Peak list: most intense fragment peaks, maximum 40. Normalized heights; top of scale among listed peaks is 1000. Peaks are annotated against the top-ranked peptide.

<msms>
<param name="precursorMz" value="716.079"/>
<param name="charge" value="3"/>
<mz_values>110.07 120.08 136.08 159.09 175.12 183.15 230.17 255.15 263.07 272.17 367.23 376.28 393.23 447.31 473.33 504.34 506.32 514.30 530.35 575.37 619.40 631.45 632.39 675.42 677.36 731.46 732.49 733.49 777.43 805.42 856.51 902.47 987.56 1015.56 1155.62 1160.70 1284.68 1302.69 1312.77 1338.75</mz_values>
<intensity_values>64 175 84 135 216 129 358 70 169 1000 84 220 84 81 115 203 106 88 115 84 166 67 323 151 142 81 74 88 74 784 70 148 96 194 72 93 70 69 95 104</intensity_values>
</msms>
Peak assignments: 376.28: y1, 447.31: y2, 504.34: y3, 575.37: y4, 632.39: y5, 731.46: y6, 367.23: b1, 514.30: b2, 677.36: b3, 805.42: b4, 902.47: b5, 1015.56: b6, 1302.69: b8, 1284.68: b8-H2O, 777.43: b11-H2O++, 987.56: a6, 110.07: imm. H, 120.08: imm. F, 136.08: imm. Y, 159.09: imm. W, 230.17: cleaved tag
Best candidate: (tmt)-HFYQPIWTLVGAGAK(tmt) 0.99
Modifications: a TMT 6/10/11-plex tag on the N-terminus and a TMT 6/10/11-plex tag on K15
Bonds covered: 13 of 14
Protein match: Sulfide:quinone oxidoreductase, mitochondrial (SQOR, Q9Y6N5)
Position in protein: 80-94
Organism: Homo sapiens
Observed mass: 2145.215 Da
Stretches of unproven order: W7-T8

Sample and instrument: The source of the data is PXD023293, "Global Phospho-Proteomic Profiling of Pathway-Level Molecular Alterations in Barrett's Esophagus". The origin of the sample is Homo sapiens. The proteins underwent trypsin digestion. Note that the instrument was Q Exactive HF-X. The software merged each recognised isotope cluster into one peak at charge 1.